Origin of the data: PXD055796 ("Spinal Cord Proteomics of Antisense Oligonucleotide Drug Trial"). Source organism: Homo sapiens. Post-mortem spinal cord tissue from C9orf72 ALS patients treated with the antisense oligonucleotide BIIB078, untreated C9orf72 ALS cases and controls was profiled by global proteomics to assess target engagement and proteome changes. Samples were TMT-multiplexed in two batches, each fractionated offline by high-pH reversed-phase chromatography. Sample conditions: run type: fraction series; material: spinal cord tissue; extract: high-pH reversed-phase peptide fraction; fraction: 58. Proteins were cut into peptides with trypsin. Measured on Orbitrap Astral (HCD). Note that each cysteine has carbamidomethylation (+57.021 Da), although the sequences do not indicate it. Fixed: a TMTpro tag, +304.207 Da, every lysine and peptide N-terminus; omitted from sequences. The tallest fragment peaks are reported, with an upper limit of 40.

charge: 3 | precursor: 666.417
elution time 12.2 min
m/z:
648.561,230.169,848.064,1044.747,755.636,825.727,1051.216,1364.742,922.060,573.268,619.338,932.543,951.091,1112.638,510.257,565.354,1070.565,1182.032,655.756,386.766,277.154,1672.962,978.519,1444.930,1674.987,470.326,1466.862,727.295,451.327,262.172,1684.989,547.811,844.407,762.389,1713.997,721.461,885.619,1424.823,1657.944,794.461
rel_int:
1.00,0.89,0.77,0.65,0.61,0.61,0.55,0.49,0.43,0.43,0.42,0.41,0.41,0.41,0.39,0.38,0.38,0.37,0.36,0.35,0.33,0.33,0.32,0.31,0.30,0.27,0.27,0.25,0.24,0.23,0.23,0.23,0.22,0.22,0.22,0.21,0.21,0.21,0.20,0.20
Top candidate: LLLQLYLDNRK
Chance of being right: 90%
Molecular formula: C80[13C]14H159N19[15N]4O23
Calculated mass: 1996.2330 Da
Matched intensity: 13%
Protein's organism: Homo sapiens
Observed mass: 1996.229 Da
Order not fixed by the main ion series: L1-L2, L3-L5, Y6-D8, N9-R10
Peak annotations: y1 451.327; y6-H2O^2+ 547.811; y3 721.461; b5 885.619; y5-NH3 932.543; y6 1112.638; y9 1466.862